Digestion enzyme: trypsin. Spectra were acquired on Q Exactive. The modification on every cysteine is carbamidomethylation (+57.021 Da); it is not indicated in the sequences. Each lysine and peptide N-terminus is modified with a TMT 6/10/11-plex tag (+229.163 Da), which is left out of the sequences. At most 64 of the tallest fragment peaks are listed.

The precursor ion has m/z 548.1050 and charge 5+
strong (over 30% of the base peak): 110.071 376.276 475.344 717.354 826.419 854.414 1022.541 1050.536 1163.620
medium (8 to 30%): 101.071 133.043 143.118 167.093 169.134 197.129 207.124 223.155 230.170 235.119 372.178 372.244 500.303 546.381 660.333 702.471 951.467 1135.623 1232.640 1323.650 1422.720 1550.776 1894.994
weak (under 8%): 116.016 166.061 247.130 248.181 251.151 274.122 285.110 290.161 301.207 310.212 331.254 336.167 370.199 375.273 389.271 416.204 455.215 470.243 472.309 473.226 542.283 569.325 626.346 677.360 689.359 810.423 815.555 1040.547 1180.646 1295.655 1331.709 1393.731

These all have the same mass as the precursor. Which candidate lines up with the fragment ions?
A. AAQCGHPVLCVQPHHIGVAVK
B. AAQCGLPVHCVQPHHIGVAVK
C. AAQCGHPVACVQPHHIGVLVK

Chosen: A (AAQCGHPVLCVQPHHIGVAVK). Compare the matched b and y ions: 17 for A, 14 for B and 10 for C.

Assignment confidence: 0.99
Peak labels: y1 = 376.276, y2 = 475.344, y3 = 546.381, y5 = 702.471, y6 = 815.555, b1 = 301.207, b2 = 372.244, b3 = 500.303, b4 = 660.333, b5 = 717.354, b6 = 854.414, b7 = 951.467, b8 = 1050.536, b9 = 1163.620, b10 = 1323.650, b11 = 1422.720, b12 = 1550.776, a3 = 472.309, a5 = 689.359, a6 = 826.419, a8 = 1022.541, a9 = 1135.623, a10 = 1295.655, internal PV-CO = 169.134, internal PV = 197.129, internal HP-CO = 207.124, internal HI-CO = 223.155, internal HP = 235.119, internal HI = 251.151, internal LC = 274.122, internal PVL = 310.212, internal PHH = 372.178, internal PVLC = 470.243, internal PHHIG = 542.283, immonium Q = 101.071, immonium H = 110.071, immonium C(cam) = 133.043, tag ion = 230.170